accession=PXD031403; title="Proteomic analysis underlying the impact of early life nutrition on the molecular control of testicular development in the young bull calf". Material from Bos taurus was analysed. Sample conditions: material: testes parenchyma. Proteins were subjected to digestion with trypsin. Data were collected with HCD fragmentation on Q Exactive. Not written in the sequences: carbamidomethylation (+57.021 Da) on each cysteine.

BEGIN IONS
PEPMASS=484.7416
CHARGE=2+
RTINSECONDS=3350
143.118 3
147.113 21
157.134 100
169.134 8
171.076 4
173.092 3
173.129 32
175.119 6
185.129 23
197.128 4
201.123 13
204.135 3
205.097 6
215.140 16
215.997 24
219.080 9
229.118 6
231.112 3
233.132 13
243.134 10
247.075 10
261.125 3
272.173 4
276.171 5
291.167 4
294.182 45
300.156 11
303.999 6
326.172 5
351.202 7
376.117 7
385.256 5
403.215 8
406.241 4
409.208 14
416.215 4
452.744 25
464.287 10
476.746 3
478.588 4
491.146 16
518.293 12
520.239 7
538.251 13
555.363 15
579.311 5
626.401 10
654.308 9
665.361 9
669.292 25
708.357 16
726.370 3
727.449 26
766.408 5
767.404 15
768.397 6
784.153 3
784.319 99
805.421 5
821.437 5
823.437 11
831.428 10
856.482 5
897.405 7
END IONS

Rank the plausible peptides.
{"M[Oxidation]LEDLGFK": "confident, 99%"}

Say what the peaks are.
{"147.11": "y1", "294.18": "y2", "351.20": "y3", "464.29": "y4", "579.31": "y5", "708.36": "y6", "821.44": "y7", "261.13": "b2", "276.17": "y2-H2O", "197.13": "b2-CH4SO", "326.17": "b3-CH4SO", "233.13": "a2", "452.74": "precursor-CH4SO^2"}

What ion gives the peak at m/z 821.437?
The ion at m/z 821.437 is y7, corresponding to the last 7 residues (LEDLGFK), charge 1+.